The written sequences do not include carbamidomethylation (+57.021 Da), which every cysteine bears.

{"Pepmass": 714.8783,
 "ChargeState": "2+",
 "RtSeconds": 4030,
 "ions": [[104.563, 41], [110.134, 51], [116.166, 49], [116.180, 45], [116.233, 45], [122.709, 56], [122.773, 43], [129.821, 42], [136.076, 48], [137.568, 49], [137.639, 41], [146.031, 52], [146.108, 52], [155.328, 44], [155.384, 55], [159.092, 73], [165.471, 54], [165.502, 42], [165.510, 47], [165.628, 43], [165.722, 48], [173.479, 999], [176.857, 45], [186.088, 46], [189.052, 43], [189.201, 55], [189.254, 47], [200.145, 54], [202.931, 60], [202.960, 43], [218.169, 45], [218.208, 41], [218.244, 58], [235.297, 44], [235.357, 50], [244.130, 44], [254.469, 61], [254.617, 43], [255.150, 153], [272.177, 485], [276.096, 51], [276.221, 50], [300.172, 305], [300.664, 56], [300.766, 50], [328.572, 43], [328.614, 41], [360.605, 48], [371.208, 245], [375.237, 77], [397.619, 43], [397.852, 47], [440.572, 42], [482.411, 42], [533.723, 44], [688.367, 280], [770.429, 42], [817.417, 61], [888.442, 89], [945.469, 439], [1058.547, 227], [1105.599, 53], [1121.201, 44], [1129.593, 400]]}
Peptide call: WLALGAEPTDTVR
Estimated probability: 0.99
Could also be: none close
PTMs: none
Calculated monoisotopic mass: 1427.7409 Da
Precursor error: +0.8 ppm
Matched intensity: 43%
Protein's organism: Nitratidesulfovibrio vulgaris
Precursor neutral mass: 1427.742 Da
Order taken from the database: W1-L2, P8-D10, T11-R13
Peak assignments: 159.092 [imm W], 272.177 [a(2)], 300.172 [b(2)], 371.208 [b(3)], 375.237 [y(3)], 688.367 [y(6)], 817.417 [y(7)], 888.442 [y(8)], 945.469 [y(9)], 1058.547 [y(10)], 1129.593 [y(11)]

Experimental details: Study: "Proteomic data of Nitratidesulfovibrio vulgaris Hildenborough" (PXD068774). Sample from Nitratidesulfovibrio vulgaris str. Hildenborough. The study examines how the sulfonamide antibiotic sulfamethoxazole (SMX) affects the physiology and proteome of the sulfate-reducing bacterium Nitratidesulfovibrio vulgaris Hildenborough, which transforms SMX anaerobically. Triplicate cultures grown on hydrogen plus acetate with sulfate, with or without 100 µM SMX, and SMX cultures grown with lactate and sulfate were harvested in stationary phase for label-free shotgun proteomics. Recorded for this sample: strain: Hildenborough DSM 644; material: whole cell pellet; treatment: no sulfamethoxazole; dose: 0 µM; medium: hydrogen, acetate, sulfate; time: day 31, late stationary phase; extract: tryptic digest of crude extract. Protein digestion was performed with trypsin. Acquired on Orbitrap Fusion with HCD.